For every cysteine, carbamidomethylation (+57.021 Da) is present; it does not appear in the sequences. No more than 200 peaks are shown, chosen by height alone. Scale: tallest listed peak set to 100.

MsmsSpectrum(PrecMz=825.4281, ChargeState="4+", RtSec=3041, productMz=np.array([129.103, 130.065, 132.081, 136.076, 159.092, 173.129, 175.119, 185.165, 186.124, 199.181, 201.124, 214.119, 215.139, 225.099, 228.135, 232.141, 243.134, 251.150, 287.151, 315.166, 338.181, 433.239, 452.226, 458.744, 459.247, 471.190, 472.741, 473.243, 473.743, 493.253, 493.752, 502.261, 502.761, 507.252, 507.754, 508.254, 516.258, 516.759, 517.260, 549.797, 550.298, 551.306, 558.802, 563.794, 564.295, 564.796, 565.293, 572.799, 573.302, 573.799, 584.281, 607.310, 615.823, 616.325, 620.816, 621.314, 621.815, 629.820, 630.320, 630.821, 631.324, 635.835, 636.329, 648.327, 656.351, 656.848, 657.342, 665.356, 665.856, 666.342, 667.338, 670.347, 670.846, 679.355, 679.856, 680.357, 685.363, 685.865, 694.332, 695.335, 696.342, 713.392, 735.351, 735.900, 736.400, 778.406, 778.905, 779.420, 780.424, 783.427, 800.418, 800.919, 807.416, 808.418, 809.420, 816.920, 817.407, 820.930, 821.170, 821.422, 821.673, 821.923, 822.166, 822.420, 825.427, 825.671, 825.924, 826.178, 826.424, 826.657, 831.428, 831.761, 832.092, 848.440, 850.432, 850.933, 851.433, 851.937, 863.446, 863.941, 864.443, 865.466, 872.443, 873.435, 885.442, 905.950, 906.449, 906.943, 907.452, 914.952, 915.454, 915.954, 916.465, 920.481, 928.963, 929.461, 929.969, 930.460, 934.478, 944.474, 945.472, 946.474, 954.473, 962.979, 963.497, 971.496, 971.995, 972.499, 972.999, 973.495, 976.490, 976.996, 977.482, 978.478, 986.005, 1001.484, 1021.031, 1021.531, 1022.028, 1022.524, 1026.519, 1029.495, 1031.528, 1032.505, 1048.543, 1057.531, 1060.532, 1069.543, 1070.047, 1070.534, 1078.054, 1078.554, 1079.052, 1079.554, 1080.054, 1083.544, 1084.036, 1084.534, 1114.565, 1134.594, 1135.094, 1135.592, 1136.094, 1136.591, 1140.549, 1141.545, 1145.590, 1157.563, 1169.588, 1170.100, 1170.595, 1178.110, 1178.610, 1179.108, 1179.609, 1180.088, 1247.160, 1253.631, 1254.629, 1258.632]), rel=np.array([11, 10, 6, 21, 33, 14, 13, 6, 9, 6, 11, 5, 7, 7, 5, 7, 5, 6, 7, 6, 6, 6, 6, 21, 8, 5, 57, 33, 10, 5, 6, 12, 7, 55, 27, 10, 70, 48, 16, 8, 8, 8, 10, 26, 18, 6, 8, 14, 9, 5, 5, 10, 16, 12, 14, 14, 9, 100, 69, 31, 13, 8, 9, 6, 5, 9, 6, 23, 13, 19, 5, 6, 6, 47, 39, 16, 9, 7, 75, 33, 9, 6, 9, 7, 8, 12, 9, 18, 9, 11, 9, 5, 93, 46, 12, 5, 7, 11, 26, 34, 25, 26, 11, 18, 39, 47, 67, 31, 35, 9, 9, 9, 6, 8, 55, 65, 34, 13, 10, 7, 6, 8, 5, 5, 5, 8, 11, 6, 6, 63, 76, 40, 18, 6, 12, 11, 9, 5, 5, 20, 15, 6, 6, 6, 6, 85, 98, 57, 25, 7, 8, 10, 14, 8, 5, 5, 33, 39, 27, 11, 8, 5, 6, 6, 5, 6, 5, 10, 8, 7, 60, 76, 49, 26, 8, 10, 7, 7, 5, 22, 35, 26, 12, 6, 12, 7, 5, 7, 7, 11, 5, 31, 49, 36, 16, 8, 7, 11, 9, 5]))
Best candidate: FRFNEIHSLNVLEGSWVLYELSNYRGR (high, 99%)
Modifications: none; Precursor mass error: +4.5 ppm; Cleavages seen: 17 of 26; Protein match: Gamma-crystallin D (CRYGD, P07320); Protein positions: 116-142; Organism: Homo sapiens; Precursor neutral mass: 3297.683 Da
Marked peaks: imm Y = 136.076 | imm W = 159.092 | int. SL-CO = 173.129 | y(1) = 175.119 | int. NV-CO = 186.124 | int. SL = 201.124 | int. NV = 214.119 | int. EI-CO = 215.139 | int. HS = 225.099 | int. LN = 228.135 | y(2) = 232.141 | int. EI = 243.134 | int. IH = 251.150 | b(2)-NH3 = 287.151 | int. SLN = 315.166 | int. IHS = 338.181 | y(7) 2+ = 433.239 | int. HSLN = 452.226 | b(7) 2+ = 472.741 | b(7) 2+ 13C = 473.243 | b(7) 2+ 13C2 = 473.743 | b(8)-H2O 2+ = 507.252 | b(8)-H2O 2+ 13C = 507.754 | b(8)-H2O 2+ 13C2 = 508.254 | b(8) 2+ = 516.258 | b(8) 2+ 13C = 516.759 | b(8) 2+ 13C2 = 517.260 | y(4) = 551.306 | b(9)-H2O 2+ = 563.794 | b(9)-H2O 2+ 13C = 564.295 | b(9)-H2O 2+ 13C2 = 564.796 | b(9)-H2O 2+ 13C3 = 565.293 | b(9) 2+ = 572.799 | b(9) 2+ 13C = 573.302 | b(9) 2+ 13C2 = 573.799 | b(10)-H2O 2+ = 620.816 | b(10)-NH3 2+ = 621.314 | b(10)-NH3 2+ 13C = 621.815 | b(10) 2+ = 629.820 | b(10) 2+ 13C = 630.320 | b(10) 2+ 13C2 = 630.821 | b(10) 2+ 13C3 = 631.324 | y(10) 2+ = 635.835 | y(5)-NH3 = 648.327 | b(11)-H2O 2+ = 670.347 | b(11)-H2O 2+ 13C = 670.846 | b(11) 2+ = 679.355 | b(11) 2+ 13C = 679.856 | b(11) 2+ 13C2 = 680.357 | y(11) 2+ = 685.363 | y(11) 2+ 13C = 685.865 | b(5) = 694.332 | b(5) 13C = 695.335 | b(5) 13C2 = 696.342 | y(6)-NH3 = 735.351 | b(12) 2+ = 735.900 | b(12) 2+ 13C = 736.400 | y(12) 2+ = 778.406 | y(12) 2+ 13C = 778.905 | a(6) = 779.420 | a(6) 13C = 780.424 | b(13) 2+ = 800.418 | b(13) 2+ 13C = 800.919 | b(6) = 807.416 | b(6) 13C = 808.418 | b(6) 13C2 = 809.420 | p-H2O 4+ = 820.930 | p-NH3 4+ = 821.170 | p-NH3 4+ 13C = 821.422 | p-NH3 4+ 13C2 = 821.673 | p-NH3 4+ 13C3 = 821.923 | p 4+ = 825.427 | p 4+ 13C = 825.671 | p 4+ 13C2 = 825.924 | p 4+ 13C3 = 826.178 | y(21) 3+ = 831.428 | y(21) 3+ 13C = 831.761 | y(21) 3+ 13C2 = 832.092 | y(7)-NH3 = 848.440 | y(14) 2+ = 850.432 | y(14) 2+ 13C = 850.933 | y(14) 2+ 13C2 = 851.433 | y(14) 2+ 13C3 = 851.937 | b(15)-H2O 2+ = 863.446 | b(15)-H2O 2+ 13C = 863.941 | b(15)-H2O 2+ 13C2 = 864.443 | y(7) = 865.466 | b(15) 2+ = 872.443 | y(15)-H2O 2+ = 905.950 | y(15)-NH3 2+ = 906.449 | y(15)-NH3 2+ 13C = 906.943 | y(15)-NH3 2+ 13C2 = 907.452 | y(15) 2+ = 914.952 | y(15) 2+ 13C = 915.454 | y(15) 2+ 13C2 = 915.954 | b(7) = 944.474 | b(7) 13C = 945.472 | b(7) 13C2 = 946.474 | y(16)-NH3 2+ = 962.979 | y(16) 2+ = 971.496 | y(16) 2+ 13C = 971.995 | y(16) 2+ 13C2 = 972.499 | y(16) 2+ 13C3 = 972.999 | y(8)-H2O = 976.490 | y(8)-NH3 = 977.482 | y(8)-NH3 13C = 978.478 | y(17) 2+ = 1021.031 | y(17) 2+ 13C = 1021.531 | y(17) 2+ 13C2 = 1022.028 | y(17) 2+ 13C3 = 1022.524 | y(18)-NH3 2+ = 1069.543 | y(18)-NH3 2+ 13C = 1070.047 | y(18) 2+ = 1078.054 | y(18) 2+ 13C = 1078.554 | y(18) 2+ 13C2 = 1079.052 | y(18) 2+ 13C3 = 1079.554 | y(19) 2+ = 1134.594 | y(19) 2+ 13C = 1135.094 | y(19) 2+ 13C2 = 1135.592 | y(19) 2+ 13C3 = 1136.094 | y(9)-NH3 = 1140.549 | y(9)-NH3 13C = 1141.545 | y(9) = 1157.563 | y(20)-NH3 2+ = 1169.588 | y(20)-NH3 2+ 13C = 1170.100 | y(20)-NH3 2+ 13C2 = 1170.595 | y(20) 2+ = 1178.110 | y(20) 2+ 13C = 1178.610 | y(20) 2+ 13C2 = 1179.108 | y(20) 2+ 13C3 = 1179.609 | y(10)-NH3 = 1253.631 | y(10)-NH3 13C = 1254.629 | b(10) = 1258.632

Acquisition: Sample origin: Homo sapiens. The sample: material: lens fiber cells; extract: urea-soluble fraction. Peptides were produced with trypsin as the protease. Instrument used: Q Exactive. Fragmentation used: HCD.